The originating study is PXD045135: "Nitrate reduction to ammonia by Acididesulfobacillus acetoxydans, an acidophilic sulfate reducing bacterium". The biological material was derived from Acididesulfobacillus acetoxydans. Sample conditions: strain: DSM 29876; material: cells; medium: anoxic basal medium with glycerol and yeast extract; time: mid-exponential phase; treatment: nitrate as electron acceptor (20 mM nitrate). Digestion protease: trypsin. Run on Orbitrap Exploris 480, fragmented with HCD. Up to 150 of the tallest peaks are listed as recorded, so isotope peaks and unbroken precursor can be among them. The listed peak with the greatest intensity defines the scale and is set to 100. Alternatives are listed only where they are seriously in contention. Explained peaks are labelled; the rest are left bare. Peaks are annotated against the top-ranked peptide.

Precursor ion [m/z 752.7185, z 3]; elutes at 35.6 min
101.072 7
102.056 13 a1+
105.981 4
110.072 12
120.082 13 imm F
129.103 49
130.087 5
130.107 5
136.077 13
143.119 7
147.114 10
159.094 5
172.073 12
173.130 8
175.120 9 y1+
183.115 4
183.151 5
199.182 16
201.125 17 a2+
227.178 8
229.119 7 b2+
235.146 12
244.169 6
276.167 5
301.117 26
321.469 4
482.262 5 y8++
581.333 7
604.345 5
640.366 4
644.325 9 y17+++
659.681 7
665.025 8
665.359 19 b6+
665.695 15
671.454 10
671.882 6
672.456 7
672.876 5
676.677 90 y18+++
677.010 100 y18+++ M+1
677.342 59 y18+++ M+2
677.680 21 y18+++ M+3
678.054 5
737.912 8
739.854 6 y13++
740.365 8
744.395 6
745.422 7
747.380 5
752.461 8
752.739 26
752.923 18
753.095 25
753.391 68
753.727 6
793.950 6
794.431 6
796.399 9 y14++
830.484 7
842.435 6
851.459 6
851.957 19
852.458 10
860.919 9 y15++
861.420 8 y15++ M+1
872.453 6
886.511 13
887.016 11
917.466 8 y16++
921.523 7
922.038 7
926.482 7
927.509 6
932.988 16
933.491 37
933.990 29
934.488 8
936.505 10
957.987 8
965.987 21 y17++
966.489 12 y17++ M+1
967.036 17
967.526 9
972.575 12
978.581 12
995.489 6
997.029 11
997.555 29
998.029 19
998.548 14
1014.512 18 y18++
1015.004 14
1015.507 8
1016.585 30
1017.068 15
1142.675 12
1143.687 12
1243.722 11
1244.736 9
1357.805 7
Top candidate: EVPPLEIAGEEEGRLFEEGR
Confidence: very likely
PTMs: none; Chemical formula: C98H154N26O35; Theoretical neutral mass: 2255.1070 Da; Mass error: +11.8 ppm; Matched intensity: 32%; Cleavages seen: 8 of 19; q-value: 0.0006; Protein match: Acyl-CoA hydrolase (DEACI_0894, A0A8S0WEL1); Residues: 125-144; Protein's organism: Acididesulfobacillus acetoxydans; Observed mass: 2255.134 Da